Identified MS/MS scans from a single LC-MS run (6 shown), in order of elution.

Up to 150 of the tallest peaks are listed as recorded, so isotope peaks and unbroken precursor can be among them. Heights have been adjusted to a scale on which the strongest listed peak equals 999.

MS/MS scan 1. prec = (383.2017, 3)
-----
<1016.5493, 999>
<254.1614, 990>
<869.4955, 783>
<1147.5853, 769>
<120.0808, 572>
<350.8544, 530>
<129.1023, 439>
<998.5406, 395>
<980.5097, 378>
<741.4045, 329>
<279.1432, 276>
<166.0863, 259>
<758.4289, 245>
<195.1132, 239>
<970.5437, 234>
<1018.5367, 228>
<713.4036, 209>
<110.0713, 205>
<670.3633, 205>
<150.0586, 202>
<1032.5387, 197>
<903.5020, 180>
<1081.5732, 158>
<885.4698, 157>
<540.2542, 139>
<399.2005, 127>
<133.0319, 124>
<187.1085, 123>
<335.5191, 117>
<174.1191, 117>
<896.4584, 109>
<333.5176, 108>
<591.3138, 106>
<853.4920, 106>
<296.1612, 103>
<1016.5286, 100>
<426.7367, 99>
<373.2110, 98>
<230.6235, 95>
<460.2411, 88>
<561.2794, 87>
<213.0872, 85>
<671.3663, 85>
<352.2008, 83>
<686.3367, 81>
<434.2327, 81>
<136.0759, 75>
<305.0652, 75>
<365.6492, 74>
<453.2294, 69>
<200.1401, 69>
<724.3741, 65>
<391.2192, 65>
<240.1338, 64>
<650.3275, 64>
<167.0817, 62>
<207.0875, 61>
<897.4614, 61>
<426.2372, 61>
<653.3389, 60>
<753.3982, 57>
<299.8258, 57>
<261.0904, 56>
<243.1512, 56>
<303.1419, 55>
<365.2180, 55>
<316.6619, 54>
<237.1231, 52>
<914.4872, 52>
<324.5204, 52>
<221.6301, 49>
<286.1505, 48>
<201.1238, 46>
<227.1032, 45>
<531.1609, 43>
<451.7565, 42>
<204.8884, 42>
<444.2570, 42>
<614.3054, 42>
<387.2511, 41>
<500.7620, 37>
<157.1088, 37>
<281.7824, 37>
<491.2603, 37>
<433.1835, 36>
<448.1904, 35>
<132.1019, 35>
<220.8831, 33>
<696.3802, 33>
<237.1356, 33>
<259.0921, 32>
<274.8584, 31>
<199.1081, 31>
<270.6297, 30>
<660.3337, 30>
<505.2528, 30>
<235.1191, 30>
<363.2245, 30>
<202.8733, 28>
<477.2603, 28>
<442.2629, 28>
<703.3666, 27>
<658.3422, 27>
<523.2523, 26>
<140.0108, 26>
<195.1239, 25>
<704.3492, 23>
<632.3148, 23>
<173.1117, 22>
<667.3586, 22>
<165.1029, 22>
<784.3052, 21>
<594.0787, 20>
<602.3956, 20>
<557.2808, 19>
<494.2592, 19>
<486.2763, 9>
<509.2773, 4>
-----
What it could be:
1. RERDIAKEM	0.99
Modified residues: none
Chemical formula: C46H82N16O16S
Precursor error: +1.5 ppm
Intensity explained: 30%
Backbone bonds with an ion: 7 of 8
Neutral mass: 1146.583 Da
Order taken from the database: R1-E2
Explained peaks: 150.0586: y1 | 221.6301: b3(2+) | 261.0904: y2-H2O | 270.6297: b4-NH3(2+) | 279.1432: b4(2+) | 286.1505: b2 | 296.1612: y5(2+) | 426.7367: b7-NH3(2+) | 442.2629: internal IAKE | 491.2603: b8-NH3(2+) | 540.2542: b4-NH3 | 557.2808: b4 | 591.3138: y5 | 653.3389: b5-NH3 | 670.3633: b5 | 671.3663: b5 13C | 713.4036: a6 | 724.3741: b6-NH3 | 741.4045: b6 | 869.4955: b7 | 970.5437: a8 | 998.5406: b8 | 1147.5853: parent

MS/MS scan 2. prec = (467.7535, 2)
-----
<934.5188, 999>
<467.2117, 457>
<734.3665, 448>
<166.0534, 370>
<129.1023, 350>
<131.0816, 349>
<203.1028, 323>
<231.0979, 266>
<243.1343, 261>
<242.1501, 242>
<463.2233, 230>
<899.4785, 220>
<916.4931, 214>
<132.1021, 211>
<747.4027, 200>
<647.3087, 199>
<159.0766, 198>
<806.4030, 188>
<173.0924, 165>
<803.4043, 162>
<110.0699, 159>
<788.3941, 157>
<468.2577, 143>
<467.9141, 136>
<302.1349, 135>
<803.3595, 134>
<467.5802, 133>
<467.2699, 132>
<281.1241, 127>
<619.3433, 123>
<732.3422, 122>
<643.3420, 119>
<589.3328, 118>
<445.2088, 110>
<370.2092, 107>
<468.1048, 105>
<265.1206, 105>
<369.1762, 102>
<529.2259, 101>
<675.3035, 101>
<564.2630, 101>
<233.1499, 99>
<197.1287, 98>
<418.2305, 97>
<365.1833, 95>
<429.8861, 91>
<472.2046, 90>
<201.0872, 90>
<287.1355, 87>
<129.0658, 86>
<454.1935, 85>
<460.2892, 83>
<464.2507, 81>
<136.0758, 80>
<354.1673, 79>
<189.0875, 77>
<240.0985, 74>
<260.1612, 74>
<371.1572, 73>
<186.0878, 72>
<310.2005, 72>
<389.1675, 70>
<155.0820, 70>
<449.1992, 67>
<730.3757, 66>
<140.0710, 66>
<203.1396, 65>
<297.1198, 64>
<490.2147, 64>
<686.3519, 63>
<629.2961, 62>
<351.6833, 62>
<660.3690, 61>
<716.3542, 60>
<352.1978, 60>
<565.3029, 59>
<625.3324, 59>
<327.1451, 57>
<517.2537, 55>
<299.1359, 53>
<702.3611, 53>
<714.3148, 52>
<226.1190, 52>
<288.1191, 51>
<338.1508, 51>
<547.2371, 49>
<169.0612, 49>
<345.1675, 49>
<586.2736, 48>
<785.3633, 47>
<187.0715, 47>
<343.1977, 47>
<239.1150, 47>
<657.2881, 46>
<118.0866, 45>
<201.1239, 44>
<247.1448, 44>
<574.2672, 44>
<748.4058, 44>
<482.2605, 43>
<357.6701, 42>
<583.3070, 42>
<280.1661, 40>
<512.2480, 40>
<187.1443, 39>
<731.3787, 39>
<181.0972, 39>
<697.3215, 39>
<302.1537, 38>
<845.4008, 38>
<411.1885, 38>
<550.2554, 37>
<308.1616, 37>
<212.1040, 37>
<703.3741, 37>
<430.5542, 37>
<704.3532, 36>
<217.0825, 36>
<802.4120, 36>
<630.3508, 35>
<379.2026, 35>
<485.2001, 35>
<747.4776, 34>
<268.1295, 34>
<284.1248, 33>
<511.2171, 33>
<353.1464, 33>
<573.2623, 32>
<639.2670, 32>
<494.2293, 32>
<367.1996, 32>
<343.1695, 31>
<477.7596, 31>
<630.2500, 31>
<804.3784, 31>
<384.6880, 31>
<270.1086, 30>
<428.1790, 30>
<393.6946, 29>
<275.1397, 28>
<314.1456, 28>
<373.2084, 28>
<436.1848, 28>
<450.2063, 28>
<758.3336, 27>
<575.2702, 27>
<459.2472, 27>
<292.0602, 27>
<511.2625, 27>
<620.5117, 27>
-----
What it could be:
1. KYSSVHTI	0.90
Modified residues: none
Chemical formula: C42H67N11O13
Precursor error: +0.5 ppm
Intensity explained: 13%
Backbone bonds with an ion: 6 of 7
Neutral mass: 933.492 Da
Order taken from the database: S4-V5
Explained peaks: 110.0699: immonium H | 132.1021: y1 | 136.0758: immonium Y | 233.1499: y2 | 275.1397: b2-NH3 | 343.1695: b6-NH3(2+) | 351.6833: b6(2+) | 352.1978: y3-H2O | 370.2092: y3 | 379.2026: b3 | 393.6946: b7-NH3(2+) | 449.1992: b4-NH3 | 450.2063: b4-NH3 13C | 459.2472: parent-NH3(2+) | 565.3029: b5 | 625.3324: y6-H2O | 643.3420: y6 | 702.3611: b6 | 788.3941: y7-H2O | 803.4043: b7 | 806.4030: y7

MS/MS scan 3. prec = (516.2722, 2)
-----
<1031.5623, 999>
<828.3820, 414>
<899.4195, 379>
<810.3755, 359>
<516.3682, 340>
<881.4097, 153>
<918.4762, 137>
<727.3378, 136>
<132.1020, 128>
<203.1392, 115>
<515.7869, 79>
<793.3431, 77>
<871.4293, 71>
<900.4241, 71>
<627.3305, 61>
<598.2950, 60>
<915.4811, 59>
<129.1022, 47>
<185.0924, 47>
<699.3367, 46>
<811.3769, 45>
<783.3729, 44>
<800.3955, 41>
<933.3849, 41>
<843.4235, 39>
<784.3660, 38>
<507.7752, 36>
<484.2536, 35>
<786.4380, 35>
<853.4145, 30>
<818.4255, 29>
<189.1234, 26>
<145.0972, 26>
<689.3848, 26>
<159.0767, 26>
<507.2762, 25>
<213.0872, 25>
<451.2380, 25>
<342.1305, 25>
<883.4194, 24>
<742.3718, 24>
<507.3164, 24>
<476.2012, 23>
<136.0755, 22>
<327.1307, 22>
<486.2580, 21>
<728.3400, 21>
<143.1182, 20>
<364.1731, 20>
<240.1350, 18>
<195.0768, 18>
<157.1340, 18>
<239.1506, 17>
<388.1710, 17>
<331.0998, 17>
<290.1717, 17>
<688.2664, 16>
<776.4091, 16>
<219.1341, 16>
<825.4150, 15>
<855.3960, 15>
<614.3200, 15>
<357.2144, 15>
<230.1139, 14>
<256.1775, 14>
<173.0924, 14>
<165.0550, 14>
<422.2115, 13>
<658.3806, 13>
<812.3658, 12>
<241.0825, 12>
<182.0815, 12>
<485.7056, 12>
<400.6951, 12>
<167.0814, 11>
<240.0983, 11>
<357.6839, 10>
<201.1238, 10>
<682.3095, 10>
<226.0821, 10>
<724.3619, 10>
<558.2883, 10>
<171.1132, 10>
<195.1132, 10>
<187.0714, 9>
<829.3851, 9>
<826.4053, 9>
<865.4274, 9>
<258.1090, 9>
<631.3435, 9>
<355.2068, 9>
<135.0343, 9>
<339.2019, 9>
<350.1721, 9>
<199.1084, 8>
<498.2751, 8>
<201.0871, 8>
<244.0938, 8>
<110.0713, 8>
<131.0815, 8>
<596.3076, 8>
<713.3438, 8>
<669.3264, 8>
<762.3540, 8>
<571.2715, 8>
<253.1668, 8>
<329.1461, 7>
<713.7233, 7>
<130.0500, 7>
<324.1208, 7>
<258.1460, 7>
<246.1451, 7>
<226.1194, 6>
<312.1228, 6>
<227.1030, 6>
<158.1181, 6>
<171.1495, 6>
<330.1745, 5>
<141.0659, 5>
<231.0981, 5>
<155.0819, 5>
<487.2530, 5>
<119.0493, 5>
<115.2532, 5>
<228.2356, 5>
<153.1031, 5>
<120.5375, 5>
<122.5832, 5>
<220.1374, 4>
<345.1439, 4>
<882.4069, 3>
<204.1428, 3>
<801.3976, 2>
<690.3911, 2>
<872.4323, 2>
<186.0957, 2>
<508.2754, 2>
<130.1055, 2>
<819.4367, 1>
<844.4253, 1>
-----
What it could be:
1. KEVEQQTGL	0.90
Modified residues: none
Chemical formula: C43H74N12O17
Precursor error: +0.3 ppm
Intensity explained: 8%
Backbone bonds with an ion: 7 of 8
Neutral mass: 1030.530 Da
Order taken from the database: K1-E2
Explained peaks: 132.1020: y1 | 171.1132: y2-H2O | 189.1234: y2 | 240.1350: b2-H2O | 258.1460: b2 | 290.1717: y3 | 339.2019: b3-H2O | 357.2144: b3 | 422.2115: b7(2+) | 486.2580: b4 | 596.3076: b5-H2O | 614.3200: b5 | 724.3619: b6-H2O | 742.3718: b6 | 825.4150: b7-H2O | 826.4053: b7-NH3 | 843.4235: b7 | 844.4253: b7 13C | 883.4194: b8-NH3

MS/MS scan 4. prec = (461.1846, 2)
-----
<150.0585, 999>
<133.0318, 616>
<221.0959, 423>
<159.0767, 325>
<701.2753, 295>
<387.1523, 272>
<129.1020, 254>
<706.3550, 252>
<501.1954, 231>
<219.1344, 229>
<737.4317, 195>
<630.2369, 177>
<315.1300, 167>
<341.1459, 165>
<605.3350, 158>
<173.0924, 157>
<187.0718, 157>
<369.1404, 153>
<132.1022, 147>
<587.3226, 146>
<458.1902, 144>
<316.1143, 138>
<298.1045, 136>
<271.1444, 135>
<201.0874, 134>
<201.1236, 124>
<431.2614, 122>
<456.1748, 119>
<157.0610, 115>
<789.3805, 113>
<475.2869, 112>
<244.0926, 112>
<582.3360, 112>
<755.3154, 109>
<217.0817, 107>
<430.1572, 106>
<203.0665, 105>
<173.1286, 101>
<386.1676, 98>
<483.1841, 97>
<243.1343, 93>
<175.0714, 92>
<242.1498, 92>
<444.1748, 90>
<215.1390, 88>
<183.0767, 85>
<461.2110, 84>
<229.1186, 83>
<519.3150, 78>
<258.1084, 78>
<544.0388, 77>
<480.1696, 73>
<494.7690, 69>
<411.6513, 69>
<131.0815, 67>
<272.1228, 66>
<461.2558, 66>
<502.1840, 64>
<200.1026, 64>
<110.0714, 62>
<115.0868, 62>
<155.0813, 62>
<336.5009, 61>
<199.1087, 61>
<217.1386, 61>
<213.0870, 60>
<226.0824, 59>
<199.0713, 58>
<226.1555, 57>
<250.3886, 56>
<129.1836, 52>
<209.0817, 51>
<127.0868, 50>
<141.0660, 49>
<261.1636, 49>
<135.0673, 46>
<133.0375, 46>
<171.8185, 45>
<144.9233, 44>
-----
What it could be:
1. DAQDAEAAM	0.99
Modified residues: none
Chemical formula: C35H56N10O17S
Precursor error: +0.1 ppm
Intensity explained: 36%
Backbone bonds with an ion: 7 of 8
Neutral mass: 920.355 Da
Order taken from the database: D1-A2
Explained peaks: 150.0585: y1 | 159.0767: a2 | 187.0718: b2 | 221.0959: y2 | 272.1228: internal AEA | 298.1045: b3-NH3 | 315.1300: b3 | 316.1143: internal DAE | 386.1676: internal AQDA | 387.1523: internal DAEA | 430.1572: b4 | 444.1748: internal QDAE | 483.1841: b5-H2O | 501.1954: b5 | 630.2369: b6 | 701.2753: b7

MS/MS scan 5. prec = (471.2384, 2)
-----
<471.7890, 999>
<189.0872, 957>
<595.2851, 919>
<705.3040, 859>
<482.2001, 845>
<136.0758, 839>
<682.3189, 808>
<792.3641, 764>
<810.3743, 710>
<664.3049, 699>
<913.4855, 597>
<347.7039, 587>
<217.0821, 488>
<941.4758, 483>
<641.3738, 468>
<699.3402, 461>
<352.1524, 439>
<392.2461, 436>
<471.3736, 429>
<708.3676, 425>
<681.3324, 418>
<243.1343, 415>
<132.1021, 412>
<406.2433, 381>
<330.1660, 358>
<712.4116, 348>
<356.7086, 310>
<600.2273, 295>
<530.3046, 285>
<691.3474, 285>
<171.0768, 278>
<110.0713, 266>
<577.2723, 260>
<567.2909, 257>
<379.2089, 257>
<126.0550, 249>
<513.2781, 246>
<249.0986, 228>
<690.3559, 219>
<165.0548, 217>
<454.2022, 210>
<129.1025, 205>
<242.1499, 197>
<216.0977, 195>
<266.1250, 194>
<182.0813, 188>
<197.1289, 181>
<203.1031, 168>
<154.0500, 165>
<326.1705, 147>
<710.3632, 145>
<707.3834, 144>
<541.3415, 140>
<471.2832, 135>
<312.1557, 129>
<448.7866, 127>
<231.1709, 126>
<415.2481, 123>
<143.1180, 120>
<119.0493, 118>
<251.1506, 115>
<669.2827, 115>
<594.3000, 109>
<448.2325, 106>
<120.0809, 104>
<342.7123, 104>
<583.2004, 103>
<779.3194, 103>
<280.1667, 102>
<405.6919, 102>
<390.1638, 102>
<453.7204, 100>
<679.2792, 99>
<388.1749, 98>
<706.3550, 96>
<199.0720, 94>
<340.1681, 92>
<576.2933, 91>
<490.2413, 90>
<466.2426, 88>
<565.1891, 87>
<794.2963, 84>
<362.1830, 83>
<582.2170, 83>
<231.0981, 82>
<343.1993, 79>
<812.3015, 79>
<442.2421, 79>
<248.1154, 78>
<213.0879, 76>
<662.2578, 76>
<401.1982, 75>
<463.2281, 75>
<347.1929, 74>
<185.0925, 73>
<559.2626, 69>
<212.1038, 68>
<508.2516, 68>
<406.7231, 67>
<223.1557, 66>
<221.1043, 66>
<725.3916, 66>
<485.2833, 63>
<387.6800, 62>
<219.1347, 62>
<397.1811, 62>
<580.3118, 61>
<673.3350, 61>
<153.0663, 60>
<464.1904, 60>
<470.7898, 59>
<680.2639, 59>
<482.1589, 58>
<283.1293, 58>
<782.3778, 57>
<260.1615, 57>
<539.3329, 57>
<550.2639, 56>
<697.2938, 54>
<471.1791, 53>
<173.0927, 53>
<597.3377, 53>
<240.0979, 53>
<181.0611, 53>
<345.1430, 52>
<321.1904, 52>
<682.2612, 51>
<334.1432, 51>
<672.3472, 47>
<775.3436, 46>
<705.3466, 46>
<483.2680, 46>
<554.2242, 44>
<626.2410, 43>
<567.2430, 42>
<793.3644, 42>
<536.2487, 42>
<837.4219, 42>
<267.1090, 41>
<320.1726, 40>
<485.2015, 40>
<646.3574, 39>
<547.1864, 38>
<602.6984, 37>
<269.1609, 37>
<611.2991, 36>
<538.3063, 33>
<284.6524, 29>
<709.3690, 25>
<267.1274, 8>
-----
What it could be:
1. SEQHISQL	0.98
Modified residues: none
Chemical formula: C39H64N12O15
Precursor error: +0.9 ppm
Intensity explained: 38%
Backbone bonds with an ion: 6 of 7
Neutral mass: 940.462 Da
Order taken from the database: S1-E2
Explained peaks: 110.0713: immonium H | 132.1021: y1 | 189.0872: a2 | 199.0720: b2-H2O | 217.0821: b2 | 242.1499: y2-H2O | 243.1343: y2-NH3 | 260.1615: y2 | 330.1660: y3-NH3 | 345.1430: b3 | 347.1929: y3 | 379.2089: internal QHI | 397.1811: b7-NH3(2+) | 405.6919: b7(2+) | 454.2022: a4 | 464.1904: b4-H2O | 466.2426: internal QHIS | 482.2001: b4 | 508.2516: internal EQHI | 567.2909: a5 | 577.2723: b5-H2O | 580.3118: y5-NH3 | 595.2851: b5 | 597.3377: y5 | 664.3049: b6-H2O | 682.3189: b6 | 707.3834: y6-H2O | 708.3676: y6-NH3 | 709.3690: y6-NH3 13C | 725.3916: y6 | 782.3778: a7 | 792.3641: b7-H2O | 793.3644: b7-H2O 13C | 810.3743: b7 | 941.4758: parent

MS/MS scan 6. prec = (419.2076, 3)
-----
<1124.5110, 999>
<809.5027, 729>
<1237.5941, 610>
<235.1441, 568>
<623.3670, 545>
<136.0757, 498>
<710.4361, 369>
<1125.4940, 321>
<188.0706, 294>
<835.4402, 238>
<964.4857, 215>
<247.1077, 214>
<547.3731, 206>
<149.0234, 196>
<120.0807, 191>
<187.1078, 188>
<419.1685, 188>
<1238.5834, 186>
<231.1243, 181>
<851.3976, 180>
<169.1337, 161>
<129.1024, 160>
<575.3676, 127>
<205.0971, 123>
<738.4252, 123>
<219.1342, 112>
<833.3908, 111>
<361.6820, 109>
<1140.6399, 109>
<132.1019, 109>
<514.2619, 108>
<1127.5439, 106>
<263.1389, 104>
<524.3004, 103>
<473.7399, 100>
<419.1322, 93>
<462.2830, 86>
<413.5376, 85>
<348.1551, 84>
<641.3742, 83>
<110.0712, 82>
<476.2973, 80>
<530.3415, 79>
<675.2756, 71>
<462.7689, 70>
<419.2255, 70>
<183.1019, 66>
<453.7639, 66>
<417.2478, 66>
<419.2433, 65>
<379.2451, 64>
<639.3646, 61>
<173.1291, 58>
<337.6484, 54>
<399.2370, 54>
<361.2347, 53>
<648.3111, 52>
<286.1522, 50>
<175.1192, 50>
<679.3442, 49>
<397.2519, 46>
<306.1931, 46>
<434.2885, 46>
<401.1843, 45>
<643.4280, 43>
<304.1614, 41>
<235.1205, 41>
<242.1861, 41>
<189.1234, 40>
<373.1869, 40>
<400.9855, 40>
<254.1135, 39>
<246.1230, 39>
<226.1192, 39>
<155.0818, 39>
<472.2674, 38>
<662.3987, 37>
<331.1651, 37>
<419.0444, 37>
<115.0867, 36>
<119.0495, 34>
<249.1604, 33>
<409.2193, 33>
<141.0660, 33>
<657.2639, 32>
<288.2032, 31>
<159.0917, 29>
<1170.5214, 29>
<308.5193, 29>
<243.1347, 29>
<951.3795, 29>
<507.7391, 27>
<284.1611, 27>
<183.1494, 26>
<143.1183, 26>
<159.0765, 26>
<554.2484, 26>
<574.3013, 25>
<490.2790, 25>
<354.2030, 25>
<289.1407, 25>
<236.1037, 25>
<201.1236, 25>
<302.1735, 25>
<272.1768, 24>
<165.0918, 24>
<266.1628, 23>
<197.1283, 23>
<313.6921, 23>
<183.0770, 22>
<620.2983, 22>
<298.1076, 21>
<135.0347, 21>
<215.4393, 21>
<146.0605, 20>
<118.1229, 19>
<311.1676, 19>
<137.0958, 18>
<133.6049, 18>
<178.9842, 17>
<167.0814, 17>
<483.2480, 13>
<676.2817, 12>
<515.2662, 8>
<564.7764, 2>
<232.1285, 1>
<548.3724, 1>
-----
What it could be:
1. QYERDFERI	0.99
Modified residues: none
Chemical formula: C55H82N16O18
Precursor error: +1.3 ppm
Intensity explained: 24%
Backbone bonds with an ion: 7 of 8
Neutral mass: 1254.601 Da
Order taken from the database: D5-F6
Explained peaks: 120.0807: immonium F | 132.1019: y1 | 136.0757: immonium Y | 288.2032: y2 | 289.1407: b4(2+) | 331.1651: y5-H2O(2+) | 337.6484: b5-H2O(2+) | 399.2370: y3-H2O | 409.2193: y6-H2O(2+) | 413.5376: parent-NH3(3+) | 417.2478: y3 | 473.7399: y7-H2O(2+) | 554.2484: b8-NH3(2+) | 675.2756: b5-NH3 | 676.2817: b5-NH3 13C | 679.3442: y5 | 835.4402: y6 | 951.3795: b7-NH3 | 964.4857: y7 | 1124.5110: b8 | 1127.5439: y8

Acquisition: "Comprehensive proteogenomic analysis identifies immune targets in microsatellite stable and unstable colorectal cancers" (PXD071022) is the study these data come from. Organism: Homo sapiens. Experimental condition: material: primary tumor tissue (large intestine); clinical group: colorectal adenocarcinoma; extract: HLA class I peptides (W6/32 immunoprecipitation). Data were acquired on peptides that had not been treated with a protease. Which instrument? Orbitrap Ascend.